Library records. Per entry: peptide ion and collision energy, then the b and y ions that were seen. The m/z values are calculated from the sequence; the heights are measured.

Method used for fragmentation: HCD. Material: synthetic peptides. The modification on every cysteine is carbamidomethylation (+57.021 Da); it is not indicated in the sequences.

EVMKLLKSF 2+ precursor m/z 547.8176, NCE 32
166.09:100.0 <y1>
229.12:46.0 <b2>
253.12:92.0 <y2>
381.21:54.0 <y3>
433.76:24.0 <y7(2+)>
465.28:23.0 <b8(2+)>
494.30:16.0 <y4>
601.34:27.0 <b5>
607.38:32.0 <y5>
714.42:27.0 <b6>
735.48:38.0 <y6>
866.52:46.0 <y7>

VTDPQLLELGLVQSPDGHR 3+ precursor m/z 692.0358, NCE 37
175.12:37.0 <y1>
201.12:20.0 <b2>
291.14:15.0 <y5(2+)>
312.18:3.0 <y2>
316.15:3.0 <b3>
334.66:6.0 <y6(2+)>
369.20:100.0 <y3>
484.23:10.0 <y4>
541.26:6.0 <b5>
581.28:49.0 <y5>
654.35:12.0 <b6>
668.31:64.0 <y6>
767.43:9.0 <b7>
796.37:72.0 <y7>
879.98:3.0 <y16(2+)>
895.44:36.0 <y8>
950.49:2.0 <b18(2+)>
1008.52:12.0 <y9>
1065.54:44.0 <y10>
1178.63:21.0 <y11>
1307.67:17.0 <y12>
1420.75:13.0 <y13>
1533.84:6.0 <y14>

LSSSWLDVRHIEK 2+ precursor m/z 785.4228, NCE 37
147.11:20.0 <y1>
201.12:31.0 <b2>
276.16:20.0 <y2>
389.24:7.0 <y3>
526.30:10.0 <y4>
598.33:5.0 <y9(2+)>
641.85:6.0 <y10(2+)>
682.40:22.0 <y5>
728.88:7.0 <y12(2+)>
781.47:100.0 <y6>
896.49:66.0 <y7>
1009.58:54.0 <y8>
1044.55:17.0 <b9>
1181.61:18.0 <b10>
1195.66:32.0 <y9>
1282.69:10.0 <y10>
1369.72:9.0 <y11>

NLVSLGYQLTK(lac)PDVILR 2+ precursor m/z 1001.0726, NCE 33
175.12:48.8 <y1>
228.13:6.8 <b2>
288.20:11.7 <y2>
327.20:7.7 <b3>
401.29:11.7 <y3>
800.93:100.0 <b14(2+)>
1386.76:10.4 <b12>
1501.79:19.4 <b13>
1600.86:19.2 <b14>

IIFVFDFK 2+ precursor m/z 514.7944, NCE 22
227.18:33.0 <b2>
294.18:5.0 <y2>
374.24:4.0 <b3>
401.71:4.0 <y6(2+)>
409.21:1.0 <y3>
458.25:2.0 <y7(2+)>
473.31:1.0 <b4>
556.28:7.0 <y4>
655.34:9.0 <y5>
802.41:100.0 <y6>
915.50:8.0 <y7>

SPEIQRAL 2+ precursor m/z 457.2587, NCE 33
185.09:31.0 <b2>
314.13:34.0 <b3>
359.24:23.0 <y3>
413.74:44.0 <y7(2+)>
427.22:4.0 <b4>
487.30:71.0 <y4>
600.38:86.0 <y5>
729.43:100.0 <y6>
826.48:8.0 <y7>

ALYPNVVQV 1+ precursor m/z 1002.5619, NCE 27
185.13:2.0 <b2>
246.14:6.0 <y2>
345.21:5.0 <y3>
348.19:6.0 <b3>
444.28:2.0 <y4>
445.24:2.0 <b4>
559.29:6.0 <b5>
655.38:100.0 <y6>
658.36:56.0 <b6>
757.42:32.0 <b7>
818.44:27.0 <y7>
885.48:9.0 <b8>

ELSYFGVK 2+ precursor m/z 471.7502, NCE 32
147.11:30.0 <y1>
243.13:6.0 <b2>
246.18:10.0 <y2>
303.20:55.0 <y3>
307.17:2.0 <y5(2+)>
350.69:5.0 <y6(2+)>
450.27:97.0 <y4>
613.33:32.0 <y5>
700.37:100.0 <y6>
813.45:4.0 <y7>

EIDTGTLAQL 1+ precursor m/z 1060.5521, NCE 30
243.13:72.1 <b2>
260.16:55.8 <y2>
331.20:19.7 <y3>
358.16:29.5 <b3>
459.21:29.5 <b4>
516.23:16.4 <b5>
617.28:100.0 <b6>
730.36:34.4 <b7>
801.40:31.2 <b8>

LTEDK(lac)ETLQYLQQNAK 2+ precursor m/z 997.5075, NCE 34
147.11:76.6 <y1>
215.14:37.7 <b2>
218.15:45.7 <y2>
332.19:59.1 <y3>
460.25:53.4 <y4>
588.31:100.0 <y5>
701.39:55.8 <y6>
864.46:96.7 <y7>
992.52:72.5 <y8>
1105.60:49.1 <y9>
1206.65:92.1 <y10>
1335.69:55.3 <y11>

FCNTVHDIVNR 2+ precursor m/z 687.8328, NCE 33
175.12:12.4 <y1>
289.16:8.2 <y2>
308.11:35.8 <b2>
377.20:17.3 <y6(2+)>
388.23:11.6 <y3>
422.15:6.5 <b3>
426.74:3.6 <y7(2+)>
477.26:4.0 <y8(2+)>
501.31:36.0 <y4>
523.20:9.0 <b4>
534.28:9.7 <y9(2+)>
614.30:23.2 <y10(2+)>
616.34:35.0 <y5>
622.27:1.6 <b5>
753.40:100.0 <y6>
759.32:4.4 <b6>
852.47:33.5 <y7>
874.35:6.2 <b7>
953.52:25.0 <y8>
987.44:3.0 <b8>
1067.56:46.6 <y9>
1086.50:2.3 <b9>
1200.55:1.2 <b10>
1227.59:3.0 <y10>